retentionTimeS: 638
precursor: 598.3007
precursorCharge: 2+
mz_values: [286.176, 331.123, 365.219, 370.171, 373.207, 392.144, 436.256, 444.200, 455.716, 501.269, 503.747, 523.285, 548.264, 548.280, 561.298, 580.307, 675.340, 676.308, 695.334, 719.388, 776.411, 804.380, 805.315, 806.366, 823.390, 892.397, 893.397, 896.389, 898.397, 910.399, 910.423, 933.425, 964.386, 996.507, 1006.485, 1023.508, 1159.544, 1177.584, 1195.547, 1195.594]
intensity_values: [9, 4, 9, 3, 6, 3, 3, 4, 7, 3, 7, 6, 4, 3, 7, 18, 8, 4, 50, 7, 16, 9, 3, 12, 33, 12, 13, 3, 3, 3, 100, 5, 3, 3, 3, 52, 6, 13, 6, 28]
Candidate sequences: {"TAISQDGSAFAK": "almost certain, 99%"}
Modified residues: none
Chemical formula: C51H82N14O19
Calculated mass: 1194.5881 Da
Error: -1.0 ppm
Matched intensity: 74%
Bond coverage: 8 of 11
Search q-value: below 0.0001
Species: Saccharomyces cerevisiae
Measured neutral mass: 1194.587 Da
Identified fragments: 286.176: b3; 331.123: internal SQD; 365.219: y3; 373.207: b4; 436.256: y4; 455.716: y9^2; 501.269: b5; 503.747: y10-NH3^2; 523.285: y5; 580.307: y6; 695.334: y7; 806.366: y8-NH3; 823.390: y8; 893.397: y9-NH3; 910.423: y9; 1006.485: y10-NH3; 1023.508: y10; 1195.594: precursor

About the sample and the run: Species: Saccharomyces cerevisiae. The sample: strain: BY4741; material: isolated vacuoles; genotype: vps35 deletion; time: stationary phase. Digest: trypsin. The mass spectrometer used for acquisition was timsTOF Pro.